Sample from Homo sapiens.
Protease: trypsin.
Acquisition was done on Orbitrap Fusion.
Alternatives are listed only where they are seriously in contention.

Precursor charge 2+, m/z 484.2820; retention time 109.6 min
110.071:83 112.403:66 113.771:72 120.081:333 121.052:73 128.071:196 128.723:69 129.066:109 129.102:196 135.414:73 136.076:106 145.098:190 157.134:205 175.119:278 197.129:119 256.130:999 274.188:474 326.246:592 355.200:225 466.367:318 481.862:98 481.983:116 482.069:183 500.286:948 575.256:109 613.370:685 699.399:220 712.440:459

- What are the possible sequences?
  (fo)-VQVLPEVR
Match confidence: 90%
Other possibilities: -

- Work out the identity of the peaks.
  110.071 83 n/a
112.403 66 n/a
113.771 72 n/a
120.081 333 n/a
121.052 73 n/a
128.071 196 b1
128.723 69 n/a
129.066 109 n/a
129.102 196 n/a
135.414 73 n/a
136.076 106 n/a
145.098 190 n/a
157.134 205 n/a
175.119 278 y1
197.129 119 n/a
256.130 999 b2
274.188 474 y2
326.246 592 n/a
355.200 225 b3
466.367 318 n/a
481.862 98 n/a
481.983 116 n/a
482.069 183 n/a
500.286 948 y4
575.256 109 n/a
613.370 685 y5
699.399 220 n/a
712.440 459 y6

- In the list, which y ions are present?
  y1, y2, y4, y5 and y6.

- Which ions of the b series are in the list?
  b1, b2 and b3.

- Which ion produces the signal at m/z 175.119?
  What appears at m/z 175.119 is y1, namely the last residue (R), charge 1+.